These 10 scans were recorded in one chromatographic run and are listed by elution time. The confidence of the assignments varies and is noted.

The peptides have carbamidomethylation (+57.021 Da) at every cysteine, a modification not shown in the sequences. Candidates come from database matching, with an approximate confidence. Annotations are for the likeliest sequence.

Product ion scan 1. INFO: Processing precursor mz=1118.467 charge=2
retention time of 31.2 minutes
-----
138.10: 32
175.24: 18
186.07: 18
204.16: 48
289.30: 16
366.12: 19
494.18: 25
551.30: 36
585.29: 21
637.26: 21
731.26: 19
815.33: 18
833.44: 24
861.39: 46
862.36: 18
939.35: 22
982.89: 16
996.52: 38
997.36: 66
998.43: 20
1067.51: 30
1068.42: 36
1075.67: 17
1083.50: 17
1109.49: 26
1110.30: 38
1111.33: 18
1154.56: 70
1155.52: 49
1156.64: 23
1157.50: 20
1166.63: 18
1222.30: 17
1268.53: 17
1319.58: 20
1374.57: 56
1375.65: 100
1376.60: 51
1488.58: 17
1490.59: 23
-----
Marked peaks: 175.24 (y_1+); 494.18 (y_4+); 551.30 (y_5+); 939.35 (y_8+); 996.52 (y_9+); 1067.51 (y_10+); 1154.56 (y_11+); 1374.57 (y_13+); 861.39 (b_7+); 731.26 (b_6-NH3+); 1375.65 (b_13-H2O+); 833.44 (a_7+); 1268.53 (a_12+); 862.36 (b_7+ isotope); 1155.52 (y_11+ isotope); 1376.60 (b_13-H2O+ isotope)
Shortlist:
* KEDSCQLGYSAGPCMGMTSR isolated at M+1, probability 85%
Calculated mass: 2233.9224 Da
Neutral mass: 2234.919 Da (M+1 peak)
Order taken from the database: K1-L7, G8-Y9, P13-M15, M17-S19

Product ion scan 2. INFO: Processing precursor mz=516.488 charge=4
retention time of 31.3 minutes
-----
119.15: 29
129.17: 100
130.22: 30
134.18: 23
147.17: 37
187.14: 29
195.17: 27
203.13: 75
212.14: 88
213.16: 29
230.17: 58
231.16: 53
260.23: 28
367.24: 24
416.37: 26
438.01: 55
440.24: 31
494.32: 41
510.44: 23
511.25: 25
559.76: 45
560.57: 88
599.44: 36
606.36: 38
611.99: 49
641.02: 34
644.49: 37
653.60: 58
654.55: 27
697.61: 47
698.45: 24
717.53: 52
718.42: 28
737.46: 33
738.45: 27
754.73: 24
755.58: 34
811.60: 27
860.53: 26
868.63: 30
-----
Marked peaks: 147.17 (y_1+); 260.23 (y_2+); 494.32 (y_4+); 737.46 (y_6+); 438.01 (y_7++); 511.25 (y_8++); 559.76 (y_9++); 697.61 (y_11++); 754.73 (y_12++); 811.60 (y_13++); 230.17 (b_2+); 129.17 (y_1-H2O+); 212.14 (b_2-H2O+)
Shortlist:
* TQPN(+0.98)LDN(+0.98)CPFHDQPHLK, probability 60%
* TQ(+0.98)PNLDN(+0.98)CPFHDQPHLK, probability 15%
* TQPN(+0.98)LDNCPFHDQ(+0.98)PHLK, probability 5%
* TQPNLDN(+0.98)CPFHDQ(+0.98)PHLK, probability 5%
Neutral mass: 2061.923 Da

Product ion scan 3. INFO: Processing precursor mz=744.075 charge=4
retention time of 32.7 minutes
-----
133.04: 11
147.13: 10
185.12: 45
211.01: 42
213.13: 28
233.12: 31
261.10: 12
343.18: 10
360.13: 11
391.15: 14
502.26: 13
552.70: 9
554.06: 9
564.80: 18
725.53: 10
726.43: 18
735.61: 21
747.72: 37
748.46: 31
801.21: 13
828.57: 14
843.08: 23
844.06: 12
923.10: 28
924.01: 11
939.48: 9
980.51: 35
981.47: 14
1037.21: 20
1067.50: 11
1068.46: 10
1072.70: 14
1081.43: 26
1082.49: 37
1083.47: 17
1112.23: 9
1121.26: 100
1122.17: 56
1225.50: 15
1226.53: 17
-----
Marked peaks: 147.13 (y_1+); 554.06 (y_4+); 843.08 (y_14++); 923.10 (y_15++); 980.51 (y_16++); 1037.21 (y_17++); 1072.70 (y_18++); 1121.26 (y_19++); 747.72 (y_19+++); 801.21 (y_20+++); 213.13 (b_2+); 1112.23 (y_19-H2O++); 185.12 (a_2+)
Shortlist:
* LVESSGCPALDCPESHQ(+0.98)ITLSHSCCK, probability 75%
Neutral mass: 2972.271 Da

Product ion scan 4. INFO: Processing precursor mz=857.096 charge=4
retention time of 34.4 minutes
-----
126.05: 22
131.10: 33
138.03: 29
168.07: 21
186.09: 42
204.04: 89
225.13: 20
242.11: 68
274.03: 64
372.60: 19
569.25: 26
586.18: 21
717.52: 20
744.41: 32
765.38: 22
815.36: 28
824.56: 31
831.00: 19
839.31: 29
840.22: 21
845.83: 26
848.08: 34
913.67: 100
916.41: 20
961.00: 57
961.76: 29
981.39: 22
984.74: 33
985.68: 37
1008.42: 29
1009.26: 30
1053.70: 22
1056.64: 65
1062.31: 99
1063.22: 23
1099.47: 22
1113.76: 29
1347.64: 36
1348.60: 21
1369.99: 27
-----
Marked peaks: 168.07 (y_2++); 586.18 (y_4+); 744.41 (y_6+); 372.60 (y_6++); 815.36 (y_7+); 916.41 (y_8+); 717.52 (y_12++); 961.00 (y_24+++); 984.74 (y_25+++); 1008.42 (y_26+++); 242.11 (b_2+); 1369.99 (b_24++); 569.25 (y_4-NH3+); 225.13 (b_2-NH3+ or y_3++)
Shortlist:
* IQCAAGYEQSEHN(+0.98)VCQDIDECTAGTHNCR isolated at M+1, probability 40%
* IQCAAGYEQSEHNVCQ(+0.98)DIDECTAGTHNCR isolated at M+1, probability 30%
* IQCAAGYEQ(+0.98)SEHNVCQ(+0.98)DIDECTAGTHNCR, probability 10%
* IQCAAGYEQSEHN(+0.98)VCQ(+0.98)DIDECTAGTHNCR, probability 5%
Neutral mass: 3424.355 Da (M+1 peak)

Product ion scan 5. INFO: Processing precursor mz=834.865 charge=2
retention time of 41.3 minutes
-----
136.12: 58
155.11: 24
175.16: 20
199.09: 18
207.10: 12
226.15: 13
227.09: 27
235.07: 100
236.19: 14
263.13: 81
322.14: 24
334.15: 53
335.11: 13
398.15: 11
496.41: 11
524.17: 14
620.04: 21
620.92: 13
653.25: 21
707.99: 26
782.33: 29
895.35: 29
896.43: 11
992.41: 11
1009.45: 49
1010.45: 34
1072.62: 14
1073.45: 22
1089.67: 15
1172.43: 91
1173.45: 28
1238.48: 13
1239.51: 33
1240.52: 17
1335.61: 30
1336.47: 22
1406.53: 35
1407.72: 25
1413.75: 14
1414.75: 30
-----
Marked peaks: none
Shortlist: unassigned
Neutral mass: 1667.715 Da

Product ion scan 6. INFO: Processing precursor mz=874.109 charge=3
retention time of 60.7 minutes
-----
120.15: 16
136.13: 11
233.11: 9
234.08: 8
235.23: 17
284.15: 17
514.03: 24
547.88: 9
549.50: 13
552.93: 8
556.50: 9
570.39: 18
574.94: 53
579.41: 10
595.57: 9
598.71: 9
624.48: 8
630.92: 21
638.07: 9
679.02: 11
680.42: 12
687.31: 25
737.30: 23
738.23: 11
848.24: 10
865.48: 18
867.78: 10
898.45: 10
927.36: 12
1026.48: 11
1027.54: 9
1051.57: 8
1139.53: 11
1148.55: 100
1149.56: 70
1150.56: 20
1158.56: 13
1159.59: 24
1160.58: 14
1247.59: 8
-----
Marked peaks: 579.41 (y_5+); 680.42 (y_6+); 737.30 (y_7+); 865.48 (y_8+); 1051.57 (y_9+); 1148.55 (y_10+); 574.94 (y_10++); 1247.59 (y_11+); 624.48 (y_11++); 1026.48 (b_8+); 514.03 (b_8++); 1139.53 (b_9+); 570.39 (b_9++); 687.31 (b_11++); 1159.59 (y_20-H2O++); 120.15 (F immonium); 136.13 (Y immonium); 738.23 (y_7+ isotope); 1027.54 (b_8+ isotope); 1149.56 (y_10+ isotope)
Shortlist:
* RKAFCSFQ(+0.98)IYAVPWQGTMTLSK, probability 60%
* R(+0.98)KAFCSFQIYAVPWQGTMTLSK, probability 20%
Neutral mass: 2619.305 Da

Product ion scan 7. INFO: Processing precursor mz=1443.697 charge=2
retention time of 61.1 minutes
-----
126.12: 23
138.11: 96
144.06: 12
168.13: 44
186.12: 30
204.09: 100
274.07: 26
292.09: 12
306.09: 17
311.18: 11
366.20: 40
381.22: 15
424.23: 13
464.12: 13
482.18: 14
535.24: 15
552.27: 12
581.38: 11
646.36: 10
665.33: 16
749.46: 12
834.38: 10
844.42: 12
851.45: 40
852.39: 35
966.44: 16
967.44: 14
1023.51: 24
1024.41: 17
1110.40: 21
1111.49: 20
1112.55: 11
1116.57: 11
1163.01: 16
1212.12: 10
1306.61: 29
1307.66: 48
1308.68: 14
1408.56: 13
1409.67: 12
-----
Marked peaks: 424.23 (y_3+); 552.27 (y_4+); 665.33 (y_5+); 851.45 (y_7+); 966.44 (y_8+); 1023.51 (y_9+); 1110.40 (y_10+); 1306.61 (y_12+); 1163.01 (y_21++); 306.09 (b_3+); 464.12 (b_5+); 749.46 (b_8+); 292.09 (y_2-H2O+); 535.24 (y_4-NH3+); 844.42 (b_9-H2O+); 834.38 (a_9+ or y_7-NH3+); 1024.41 (y_9+ isotope)
Shortlist:
* AYAASPTSITVTWETPVSGN(+0.98)GEIQNYK isolated at M+1, probability 90%
Calculated mass: 2884.3767 Da
Neutral mass: 2885.379 Da (M+1 peak)
Order taken from the database: A1-A3, A4-S5, T7-S8, I9-T15, P16-V17, G21-E22, N25-K27

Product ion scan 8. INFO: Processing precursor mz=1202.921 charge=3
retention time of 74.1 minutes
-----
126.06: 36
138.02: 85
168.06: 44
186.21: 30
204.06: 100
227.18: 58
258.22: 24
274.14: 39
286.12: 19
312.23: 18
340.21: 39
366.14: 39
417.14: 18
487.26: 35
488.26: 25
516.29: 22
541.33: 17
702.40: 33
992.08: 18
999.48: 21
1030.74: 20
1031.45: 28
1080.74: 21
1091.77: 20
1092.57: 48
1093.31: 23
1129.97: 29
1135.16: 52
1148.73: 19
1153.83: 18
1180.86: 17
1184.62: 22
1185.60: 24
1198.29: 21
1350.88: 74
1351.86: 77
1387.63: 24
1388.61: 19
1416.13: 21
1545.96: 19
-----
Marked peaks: 138.02 (y_2++); 487.26 (y_4+); 999.48 (y_9+); 1387.63 (y_12+); 1031.45 (y_18++); 1080.74 (y_19++); 1129.97 (y_20++); 1350.88 (y_25++); 1545.96 (b_15+); 258.22 (y_2-NH3+); 274.14 (a_3+); 516.29 (a_5+); 1416.13 (b_27-H2O++ or b_27-NH3++); 1388.61 (y_12+ isotope)
Shortlist:
* GFPEISFQPSSAVVVTWESVAPYQGPSRDPDQK isolated at M+1, probability 60%
* GFPEISFQ(+0.98)PSSAVVVTWESVAPYQGPSRDPDQK, probability 5%
Neutral mass: 3605.741 Da (M+1 peak)

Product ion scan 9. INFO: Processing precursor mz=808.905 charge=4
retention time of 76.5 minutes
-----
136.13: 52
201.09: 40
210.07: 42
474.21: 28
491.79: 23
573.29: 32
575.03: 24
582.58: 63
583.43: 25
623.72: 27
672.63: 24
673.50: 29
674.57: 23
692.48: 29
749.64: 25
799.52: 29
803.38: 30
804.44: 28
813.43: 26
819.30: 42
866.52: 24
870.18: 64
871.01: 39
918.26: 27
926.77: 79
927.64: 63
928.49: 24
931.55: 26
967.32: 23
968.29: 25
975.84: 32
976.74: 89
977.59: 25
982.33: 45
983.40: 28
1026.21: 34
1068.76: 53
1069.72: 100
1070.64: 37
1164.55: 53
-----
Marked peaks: none
Shortlist: not identified
Neutral mass: 3231.591 Da

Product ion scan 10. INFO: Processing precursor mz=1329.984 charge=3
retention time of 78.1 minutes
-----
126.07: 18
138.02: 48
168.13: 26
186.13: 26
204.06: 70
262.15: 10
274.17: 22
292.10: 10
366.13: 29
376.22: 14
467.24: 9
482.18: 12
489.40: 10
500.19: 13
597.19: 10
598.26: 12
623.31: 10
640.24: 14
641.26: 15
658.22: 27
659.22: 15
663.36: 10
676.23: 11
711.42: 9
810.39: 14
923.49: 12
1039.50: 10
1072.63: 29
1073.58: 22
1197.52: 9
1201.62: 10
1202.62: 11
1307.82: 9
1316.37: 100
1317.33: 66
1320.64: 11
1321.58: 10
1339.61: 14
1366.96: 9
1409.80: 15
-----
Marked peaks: 262.15 (y_2+); 376.22 (y_3+); 489.40 (y_4+); 1072.63 (y_9+); 1201.62 (y_10+); 1316.37 (y_24++); 676.23 (b_8+); 1320.64 (y_11-H2O+); 500.19 (b_6-H2O+); 658.22 (b_8-H2O+); 1339.61 (b_14-NH3+); 204.06 (a_3+); 659.22 (b_8-H2O+ isotope); 1073.58 (y_9+ isotope); 1321.58 (y_11-H2O+ isotope)
Shortlist:
* SSGTGQGTPFSYSVPGQAN(+0.98)EIVLLEAGHEPMELLINDK isolated at M+1, probability 55%
Neutral mass: 3986.930 Da (M+1 peak)

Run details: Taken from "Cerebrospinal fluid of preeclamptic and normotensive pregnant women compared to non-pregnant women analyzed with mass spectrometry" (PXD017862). Species sampled: Homo sapiens. Conditions of this sample: material: cerebrospinal fluid; clinical group: non-pregnant. Digested with trypsin. Tandem mass spectra were obtained on Orbitrap Fusion Lumos by means of HCD fragmentation. The fragment scans are low resolution (about ±0.5 m/z).